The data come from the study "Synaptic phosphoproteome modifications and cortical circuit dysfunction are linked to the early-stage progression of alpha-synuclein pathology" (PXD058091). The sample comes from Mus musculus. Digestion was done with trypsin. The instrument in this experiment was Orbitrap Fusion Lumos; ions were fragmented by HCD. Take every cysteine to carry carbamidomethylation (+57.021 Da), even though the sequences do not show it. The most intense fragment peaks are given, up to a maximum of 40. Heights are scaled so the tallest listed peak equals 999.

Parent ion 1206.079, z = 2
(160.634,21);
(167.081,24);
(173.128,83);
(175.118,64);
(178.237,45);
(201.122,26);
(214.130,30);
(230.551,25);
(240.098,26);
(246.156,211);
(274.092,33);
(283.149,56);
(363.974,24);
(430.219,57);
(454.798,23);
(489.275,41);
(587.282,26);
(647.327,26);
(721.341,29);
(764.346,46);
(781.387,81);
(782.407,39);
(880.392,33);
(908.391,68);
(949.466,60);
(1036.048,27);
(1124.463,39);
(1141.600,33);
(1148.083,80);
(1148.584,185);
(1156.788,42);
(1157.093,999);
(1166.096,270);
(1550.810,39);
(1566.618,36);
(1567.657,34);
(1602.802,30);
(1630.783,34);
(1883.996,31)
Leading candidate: RGS(ph)FPLAASGPAQAAPAPPPEDAR
Confidence: fairly high
Modified residues: phosphorylation on S3; Explained intensity: 58%; Bond coverage: 9 of 23; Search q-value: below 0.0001; Precursor neutral mass: 2410.143 Da
Identified fragments: {"175.12": "y1+", "246.16": "y2+", "587.28": "y5+", "781.39": "y7+", "949.47": "y9+", "1602.80": "y17+", "1884.00": "y20+", "214.13": "b2+", "880.39": "b8+", "1630.78": "b17+", "764.35": "y7-NH3+", "283.15": "b3-H3PO4+", "430.22": "b4-H3PO4+", "647.33": "b14-H3PO4++", "1157.09": "precursor-H3PO4++"}